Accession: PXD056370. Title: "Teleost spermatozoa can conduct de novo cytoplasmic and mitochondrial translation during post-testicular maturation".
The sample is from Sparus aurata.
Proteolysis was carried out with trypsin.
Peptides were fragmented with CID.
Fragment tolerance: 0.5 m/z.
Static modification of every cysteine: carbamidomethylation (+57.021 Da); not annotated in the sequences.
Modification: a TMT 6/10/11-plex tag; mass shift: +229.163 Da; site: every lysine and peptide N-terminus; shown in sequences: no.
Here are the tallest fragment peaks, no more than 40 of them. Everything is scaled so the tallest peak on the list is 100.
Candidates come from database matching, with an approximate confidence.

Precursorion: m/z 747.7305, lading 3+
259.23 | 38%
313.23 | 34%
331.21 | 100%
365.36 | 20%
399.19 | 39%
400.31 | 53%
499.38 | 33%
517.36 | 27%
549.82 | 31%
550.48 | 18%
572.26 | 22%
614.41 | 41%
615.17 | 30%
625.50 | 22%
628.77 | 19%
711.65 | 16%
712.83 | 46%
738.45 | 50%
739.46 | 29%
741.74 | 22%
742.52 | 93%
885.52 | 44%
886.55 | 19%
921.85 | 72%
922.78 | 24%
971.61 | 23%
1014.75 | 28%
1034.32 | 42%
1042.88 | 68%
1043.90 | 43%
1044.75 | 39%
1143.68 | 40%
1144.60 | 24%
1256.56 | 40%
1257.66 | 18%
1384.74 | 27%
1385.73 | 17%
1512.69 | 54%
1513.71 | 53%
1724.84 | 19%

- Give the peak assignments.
  259.23 = y4++ | 313.23 = y2-H2O or b4++ | 331.21 = y2 | 365.36 = y6++ | 400.31 = b2 | 517.36 = y4 | 549.82 = y9++ | 572.26 = b8++ | 614.41 = y10++ | 625.50 = b4 | 628.77 = b9++ | 738.45 = b5 | 739.46 = b5 iso1 | 741.74 = p-H2O+++ | 885.52 = b6 | 886.55 = b6 iso1 | 921.85 = y15++ | 1014.75 = b7 | 1034.32 = b16++ | 1143.68 = b8 | 1144.60 = b8 iso1 | 1256.56 = b9 | 1257.66 = b9 iso1 | 1384.74 = b10 | 1385.73 = b10 iso1 | 1512.69 = b11 | 1513.71 = b11 iso1 | 1724.84 = b13

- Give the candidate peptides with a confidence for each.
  {"AVPQLFEELQQPDADRR": 0.99}

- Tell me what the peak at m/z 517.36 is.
  m/z 517.36 = y4; the last 4 residues (ADRR), charge 1+.

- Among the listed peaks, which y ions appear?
  y2, y4, y6, y9, y10 and y15.

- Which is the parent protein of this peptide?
  Dynein axonemal assembly factor 5 TPR repeats domain-containing protein (rsph14, A0A671UL82), residues 21 to 37.

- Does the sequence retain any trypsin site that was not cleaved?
  1 found, after R16.